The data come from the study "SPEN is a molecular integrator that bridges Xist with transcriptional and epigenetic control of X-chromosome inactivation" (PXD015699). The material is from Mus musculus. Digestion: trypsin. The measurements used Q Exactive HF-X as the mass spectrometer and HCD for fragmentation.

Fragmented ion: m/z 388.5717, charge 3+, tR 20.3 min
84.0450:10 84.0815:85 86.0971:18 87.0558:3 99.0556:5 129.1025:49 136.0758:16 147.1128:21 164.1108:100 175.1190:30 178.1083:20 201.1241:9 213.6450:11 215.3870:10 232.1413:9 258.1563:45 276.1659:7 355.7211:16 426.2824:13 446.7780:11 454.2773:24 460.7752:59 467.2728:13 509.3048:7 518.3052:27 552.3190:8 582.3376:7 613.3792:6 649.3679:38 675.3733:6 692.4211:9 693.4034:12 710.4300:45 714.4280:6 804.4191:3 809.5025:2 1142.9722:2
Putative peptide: RTPVPVRGGPK (prob. 0.99)
PTMs: none
Formula: C51H90N18O13
Theoretical neutral mass: 1162.6935 Da
Mass error: -0.2 ppm
Backbone bonds with an ion: 6 of 10
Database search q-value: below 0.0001
Source protein: Interleukin enhancer-binding factor 3 (Ilf3, Q9Z1X4)
Protein positions: 603-613
Protein's organism: Mus musculus
Stretches of unproven order: R1-T2, V6-G9
Peaks accounted for:
84.0450 10 ?
84.0815 85 imm K-NH3
86.0971 18 ?
87.0558 3 ?
99.0556 5 ?
129.1025 49 y1-H2O
136.0758 16 ?
147.1128 21 y1
164.1108 100 ?
175.1190 30 ?
178.1083 20 b3(2+)
201.1241 9 ?
213.6450 11 ?
215.3870 10 ?
232.1413 9 ?
258.1563 45 b2
276.1659 7 b5(2+)
355.7211 16 y7(2+)
426.2824 13 a4
446.7780 11 ?
454.2773 24 b4
460.7752 59 b9(2+)
467.2728 13 int. PVRGG
509.3048 7 b10(2+)
518.3052 27 ?
552.3190 8 ?
582.3376 7 ?
613.3792 6 y6
649.3679 38 ?
675.3733 6 ?
692.4211 9 ?
693.4034 12 y7-NH3
710.4300 45 y7
714.4280 6 ?
804.4191 3 ?
809.5025 2 y8
1142.9722 2 ?